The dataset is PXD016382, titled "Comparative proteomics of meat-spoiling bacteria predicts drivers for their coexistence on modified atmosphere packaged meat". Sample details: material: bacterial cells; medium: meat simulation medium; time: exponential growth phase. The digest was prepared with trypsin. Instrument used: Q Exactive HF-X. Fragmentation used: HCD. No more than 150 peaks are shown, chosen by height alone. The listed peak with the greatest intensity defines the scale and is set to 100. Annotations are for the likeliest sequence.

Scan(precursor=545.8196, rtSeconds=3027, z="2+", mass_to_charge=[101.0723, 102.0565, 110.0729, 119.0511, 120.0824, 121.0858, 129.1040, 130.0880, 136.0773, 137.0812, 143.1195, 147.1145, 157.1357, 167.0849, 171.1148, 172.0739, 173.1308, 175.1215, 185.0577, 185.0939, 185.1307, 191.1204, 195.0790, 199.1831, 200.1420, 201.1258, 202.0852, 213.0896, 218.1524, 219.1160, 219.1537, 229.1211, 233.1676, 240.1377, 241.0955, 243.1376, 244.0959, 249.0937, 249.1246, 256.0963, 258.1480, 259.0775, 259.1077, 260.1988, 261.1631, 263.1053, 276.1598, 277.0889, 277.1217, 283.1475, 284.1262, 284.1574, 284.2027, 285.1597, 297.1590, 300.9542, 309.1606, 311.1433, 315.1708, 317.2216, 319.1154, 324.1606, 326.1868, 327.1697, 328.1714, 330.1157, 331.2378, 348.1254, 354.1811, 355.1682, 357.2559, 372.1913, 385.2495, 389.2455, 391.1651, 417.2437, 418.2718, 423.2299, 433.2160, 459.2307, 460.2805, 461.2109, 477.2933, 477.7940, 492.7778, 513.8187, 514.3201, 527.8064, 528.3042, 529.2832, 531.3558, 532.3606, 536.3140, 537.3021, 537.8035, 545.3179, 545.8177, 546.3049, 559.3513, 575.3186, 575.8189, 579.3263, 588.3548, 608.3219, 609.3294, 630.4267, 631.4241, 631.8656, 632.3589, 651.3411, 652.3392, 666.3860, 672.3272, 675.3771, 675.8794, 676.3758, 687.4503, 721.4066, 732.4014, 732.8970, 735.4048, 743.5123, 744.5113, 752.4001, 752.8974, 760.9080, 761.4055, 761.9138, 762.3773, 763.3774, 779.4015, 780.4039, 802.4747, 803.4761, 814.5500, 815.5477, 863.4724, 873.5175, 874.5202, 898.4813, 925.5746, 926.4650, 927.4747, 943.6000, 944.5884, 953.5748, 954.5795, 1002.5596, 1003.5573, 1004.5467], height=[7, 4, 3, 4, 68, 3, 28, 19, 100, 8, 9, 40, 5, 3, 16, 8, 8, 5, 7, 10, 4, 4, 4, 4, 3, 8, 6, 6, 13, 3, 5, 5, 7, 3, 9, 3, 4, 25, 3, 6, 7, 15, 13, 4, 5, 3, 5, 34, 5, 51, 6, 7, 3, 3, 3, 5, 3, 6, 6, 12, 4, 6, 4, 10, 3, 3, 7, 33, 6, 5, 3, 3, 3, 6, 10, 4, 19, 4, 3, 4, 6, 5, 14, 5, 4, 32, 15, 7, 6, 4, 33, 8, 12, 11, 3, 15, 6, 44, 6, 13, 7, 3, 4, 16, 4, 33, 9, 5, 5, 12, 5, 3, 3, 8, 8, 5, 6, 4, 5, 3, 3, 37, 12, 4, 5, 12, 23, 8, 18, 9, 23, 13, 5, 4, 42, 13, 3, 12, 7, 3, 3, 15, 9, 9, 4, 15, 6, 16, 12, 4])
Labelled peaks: 147.1145: y1 +K | 260.1988: y2 +I | 317.2216: y3 +G | 418.2718: y4 +T | 531.3558: y5 +L | 630.4267: y6 +V | 743.5123: y7 +L | 814.5500: y8 +A | 943.6000: y9 +E | 277.0889: b2 +M(ox)E | 348.1254: b3 +A | 461.2109: b4 +L | 129.1040: y1-H2O | 130.0880: y1-NH3 | 925.5746: y9-H2O | 213.0896: b2-CH4SO | 259.0775: b2-H2O | 284.1262: b3-CH4SO | 330.1157: b3-H2O | 249.0937: a2 | 433.2160: a4 | 513.8187: parent-CH4SO++ | 537.3021: parent-NH3++ | 545.8177: parent++ | 284.2027: internal ALV | 385.2495: internal LTGI | 102.0565: imm(E) | 514.3201: parent-CH4SO++ M+1 | 532.3606: y5 M+1 | 537.8035: parent-NH3++ M+1 | 631.4241: y6 M+1 | 744.5113: y7 M+1 | 815.5477: y8 M+1
Top hit: M(ox)EALVLTGIK
Chance of being right: 99%
Monoisotopic mass: 1089.6104 Da
Precursor mass error: +13.1 ppm
Matched intensity: 34%
Backbone bonds with an ion: 9 of 9
Protein: Zinc-dependent alcohol dehydrogenase family protein (KII88_01880, A0AB35FY11)
Measured neutral mass: 1089.625 Da
Residues whose order the peaks leave open: none
Probably mixed in: YFQDFLEK [z=2] - 276.1598: y2 | 311.1433: b2 | 389.2455: y3 | 536.3140: y4 | 651.3411: y5 | 779.4015: y6